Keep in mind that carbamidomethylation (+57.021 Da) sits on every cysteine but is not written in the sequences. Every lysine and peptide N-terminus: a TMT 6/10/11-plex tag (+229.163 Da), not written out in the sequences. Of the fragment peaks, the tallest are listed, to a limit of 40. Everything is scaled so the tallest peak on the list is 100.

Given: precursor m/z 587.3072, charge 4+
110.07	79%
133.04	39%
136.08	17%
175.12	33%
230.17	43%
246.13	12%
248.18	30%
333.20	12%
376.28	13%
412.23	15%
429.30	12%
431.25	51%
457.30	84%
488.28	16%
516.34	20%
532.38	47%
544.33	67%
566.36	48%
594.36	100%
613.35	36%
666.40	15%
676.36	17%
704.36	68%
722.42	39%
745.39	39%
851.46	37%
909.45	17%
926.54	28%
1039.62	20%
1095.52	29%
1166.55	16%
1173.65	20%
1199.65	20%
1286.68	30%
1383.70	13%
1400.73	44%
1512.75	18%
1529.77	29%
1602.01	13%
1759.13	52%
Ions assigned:
| m/z | ion |
|---|---|
| 175.12 | y1 |
| 532.38 | y2 |
| 926.54 | y6 |
| 1039.62 | y7 |
| 1199.65 | y8 |
| 1286.68 | y9 |
| 1400.73 | y10 |
| 1529.77 | y11 |
| 431.25 | b2 |
| 544.33 | b3 |
| 704.36 | b4 |
| 1383.70 | y10-NH3 |
| 1512.75 | y11-NH3 |
| 516.34 | a3 |
| 676.36 | a4 |
| 110.07 | immonium H |
| 133.04 | immonium C(cam) |
| 230.17 | cleaved tag |
ID: NSLCIENSCIAAHDKR
Chance of being right: 99%
Modifications: only the fixed ones | Error: +0.5 ppm | Explained intensity: 50% | Backbone bonds with an ion: 11 of 15 | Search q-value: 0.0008 | From protein: Transforming growth factor-beta-induced protein ig-h3 (TGFBI, Q15582) | Protein positions: 470-485 | Observed mass: 2345.200 Da | Stretches of unproven order: N1-S2, A11-D14

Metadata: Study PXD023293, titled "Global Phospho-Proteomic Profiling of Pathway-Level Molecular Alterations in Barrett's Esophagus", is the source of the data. Species sampled: Homo sapiens. Sample details: material: esophageal biopsy; multiplexed: Barrett's esophagus, paired adjacent normal and non-Barrett's control biopsies. Digestion was done with trypsin. Run on Q Exactive HF-X. Note that fragments of known charge are reported as if singly charged.